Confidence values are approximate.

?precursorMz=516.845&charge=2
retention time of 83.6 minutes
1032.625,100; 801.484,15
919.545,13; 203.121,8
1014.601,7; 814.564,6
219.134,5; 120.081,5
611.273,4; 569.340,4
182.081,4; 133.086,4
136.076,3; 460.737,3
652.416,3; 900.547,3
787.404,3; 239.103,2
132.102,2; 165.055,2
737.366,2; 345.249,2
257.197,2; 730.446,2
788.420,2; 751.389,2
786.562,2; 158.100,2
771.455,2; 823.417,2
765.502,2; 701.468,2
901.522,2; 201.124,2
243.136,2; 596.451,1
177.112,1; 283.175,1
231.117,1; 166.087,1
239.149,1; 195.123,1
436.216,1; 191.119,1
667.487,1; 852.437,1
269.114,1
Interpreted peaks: [(132.102, "y1"), (219.134, "y2"), (701.468, "b6"), (814.564, "b7"), (201.124, "y2-H2O"), (191.119, "a2"), (786.562, "a7"), (120.081, "F immonium")]
Shortlist:
1. FAKKLLISL 0.90
PTMs: none; Matched intensity: 10%; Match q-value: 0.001; Protein: E3 SUMO-protein ligase ZNF451 (ZNF451, Q9Y4E5); Position in protein: 299-307; Species: Homo sapiens; Precursor neutral mass: 1031.675 Da
Probable second peptide in the scan: MVATRVLEL, charge 2, m/z 516.30; its peaks: b2 231.117, y6 730.446, b7 771.455, y7 801.484, y8 900.547

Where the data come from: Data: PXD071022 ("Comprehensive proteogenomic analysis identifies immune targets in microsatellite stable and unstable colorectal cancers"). Derived from Homo sapiens. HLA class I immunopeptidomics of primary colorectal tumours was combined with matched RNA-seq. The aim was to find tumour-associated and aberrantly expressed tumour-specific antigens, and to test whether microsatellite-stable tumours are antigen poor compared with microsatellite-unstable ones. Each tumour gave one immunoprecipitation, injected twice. Prep note: protease digestion skipped. Mass spectrometer: Orbitrap Ascend.